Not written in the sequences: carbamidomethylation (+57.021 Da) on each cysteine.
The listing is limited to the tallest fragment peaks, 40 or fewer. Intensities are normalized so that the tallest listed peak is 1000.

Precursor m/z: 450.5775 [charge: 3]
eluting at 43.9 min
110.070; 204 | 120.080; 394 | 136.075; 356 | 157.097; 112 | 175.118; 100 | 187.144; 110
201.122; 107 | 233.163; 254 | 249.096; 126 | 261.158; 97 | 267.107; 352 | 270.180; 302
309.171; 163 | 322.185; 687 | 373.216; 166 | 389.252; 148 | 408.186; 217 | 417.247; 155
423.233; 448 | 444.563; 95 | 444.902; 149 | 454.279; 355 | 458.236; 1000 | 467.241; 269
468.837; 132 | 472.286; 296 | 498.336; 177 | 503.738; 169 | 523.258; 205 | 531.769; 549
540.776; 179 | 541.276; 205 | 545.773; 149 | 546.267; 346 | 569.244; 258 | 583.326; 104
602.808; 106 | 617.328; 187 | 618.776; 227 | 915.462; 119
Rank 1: VGIFPSNYVTPR (99%)
Modified residues: none; Molecular formula: C63H96N16O17; Theoretical neutral mass: 1348.7139 Da; Backbone bonds with an ion: 6 of 11; Neutral mass: 1348.711 Da; Order taken from the database: V1-G2, P5-Y8, T10-P11
Assigned peaks: 458.236 (y8-18^2), 531.769 (y9-18^2), 120.080 (imm. F), 136.075 (imm. Y), 454.279 (y4-18), 270.180 (b3), 472.286 (y4), 467.241 (y8^2), 233.163 (int. IF-28), 541.276 (y9^2 13C), 540.776 (y9^2), 373.216 (y3), 309.171 (y5-18^2), 417.247 (b4), 444.902 (precursor-17^3), 389.252 (a4), 915.462 (y8-18), 157.097 (b2), 201.122 (int. VT), 583.326 (b6-18), 175.118 (y1), 261.158 (int. IF)

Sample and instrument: Experimental condition: run type: standard. Which fragmentation method? HCD. These are synthetic peptides, not a digest.